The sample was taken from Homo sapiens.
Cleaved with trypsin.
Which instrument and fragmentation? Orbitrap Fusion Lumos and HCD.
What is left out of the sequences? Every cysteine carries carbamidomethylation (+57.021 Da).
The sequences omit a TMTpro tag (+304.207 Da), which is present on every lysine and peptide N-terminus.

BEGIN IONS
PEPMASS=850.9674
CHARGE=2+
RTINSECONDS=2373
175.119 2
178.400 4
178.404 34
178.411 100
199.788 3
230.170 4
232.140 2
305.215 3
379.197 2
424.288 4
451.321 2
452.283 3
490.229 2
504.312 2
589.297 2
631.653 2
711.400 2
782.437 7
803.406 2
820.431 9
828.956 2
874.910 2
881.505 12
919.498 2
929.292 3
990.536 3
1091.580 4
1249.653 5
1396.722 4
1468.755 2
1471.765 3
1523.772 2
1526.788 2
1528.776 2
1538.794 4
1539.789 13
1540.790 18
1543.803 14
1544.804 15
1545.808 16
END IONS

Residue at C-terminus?
It is arginine (R).

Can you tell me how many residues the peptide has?
It has 13 residues.

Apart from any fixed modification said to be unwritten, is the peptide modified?
No, none to report.

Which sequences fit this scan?
FGTTAVPTYQVGR
Confidence: confident

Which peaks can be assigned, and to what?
{"y1": 175.119, "y2": 232.140, "y7": 820.431, "y8": 919.498, "y9": 990.536, "y10": 1091.580, "y12": 1249.653, "b1": 452.283, "b4": 711.400, "b5": 782.437, "b6": 881.505, "y7-NH3": 803.406, "a1": 424.288, "tag ion": 305.215}